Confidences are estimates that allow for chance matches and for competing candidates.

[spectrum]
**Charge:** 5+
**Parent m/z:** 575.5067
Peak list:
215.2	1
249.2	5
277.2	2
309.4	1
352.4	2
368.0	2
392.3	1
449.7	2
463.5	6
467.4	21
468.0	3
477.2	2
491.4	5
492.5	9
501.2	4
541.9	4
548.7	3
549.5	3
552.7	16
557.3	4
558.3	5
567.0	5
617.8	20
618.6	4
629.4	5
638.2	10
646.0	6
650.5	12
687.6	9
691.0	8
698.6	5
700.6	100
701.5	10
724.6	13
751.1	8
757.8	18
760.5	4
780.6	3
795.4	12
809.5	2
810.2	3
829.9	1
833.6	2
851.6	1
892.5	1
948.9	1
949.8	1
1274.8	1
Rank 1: LYDVIVSLKENVTPVYDRHELNEK (probable, 90%)
PTMs: none
Precursor error: +0.0 ppm
Intensity explained: 51%
Backbone bonds with an ion: 8 of 23
Protein match: 4-hydroxy-tetrahydrodipicolinate reductase (dapB, A6QGU7)
Location: 150-173
Taxon: Staphylococcus aureus
Order not shown by the fragments: L1-Y2, S7-N11, P14-K24
Fragment ions: 249.2 a2, 277.2 b2, 392.3 b3, 491.4 b4, 501.2 y12^3, 638.2 b11^2, 687.6 b12^2, 700.6 y11^2, 724.6 y18^3, 751.1 y12^2, 757.8 y19^3, 795.4 y20^3, 1274.8 b11

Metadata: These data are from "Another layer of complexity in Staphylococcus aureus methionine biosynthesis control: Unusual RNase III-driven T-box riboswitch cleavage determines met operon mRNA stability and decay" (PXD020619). The sample comes from Staphylococcus aureus subsp. aureus str. Newman. Enzyme: trypsin. MS2 resolution: low (0.5 m/z tolerance).